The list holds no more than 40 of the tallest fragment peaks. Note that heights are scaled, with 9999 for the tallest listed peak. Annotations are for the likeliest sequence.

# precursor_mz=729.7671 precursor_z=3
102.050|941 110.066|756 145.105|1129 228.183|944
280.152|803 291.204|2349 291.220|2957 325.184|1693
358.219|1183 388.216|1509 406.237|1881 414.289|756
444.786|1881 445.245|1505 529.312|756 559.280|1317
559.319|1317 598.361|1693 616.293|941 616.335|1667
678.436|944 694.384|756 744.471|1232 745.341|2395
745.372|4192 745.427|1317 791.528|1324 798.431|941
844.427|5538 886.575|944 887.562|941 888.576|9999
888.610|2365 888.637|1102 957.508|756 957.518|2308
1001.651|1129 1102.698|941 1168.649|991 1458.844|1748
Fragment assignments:
291.22 y1
406.24 y2
678.44 y3
791.53 y4
888.58 y5
444.79 y5^2+
1001.65 y6
1102.70 y7
358.22 b2
445.25 b3
745.37 b6
844.43 b7
957.51 b8
598.36 PLK(itraq4)D internal
What it could be: {"(itraq4)-VNSNGEVLQTIPLK(itraq4)DK(itraq4)": "99%"}
Formula: C88[13C]9H167N24[15N]3O29
Precursor mass error: +7.2 ppm
Intensity explained: 51%
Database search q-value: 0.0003
Order not fixed by the main ion series: V1-N2, N4-E6

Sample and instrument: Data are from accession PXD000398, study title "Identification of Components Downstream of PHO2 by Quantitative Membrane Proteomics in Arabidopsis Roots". The sample is from Arabidopsis thaliana. The sample: material: root; fraction: SCX fraction 48. Enzymatic digestion was performed using trypsin. Acquired on TripleTOF 5600.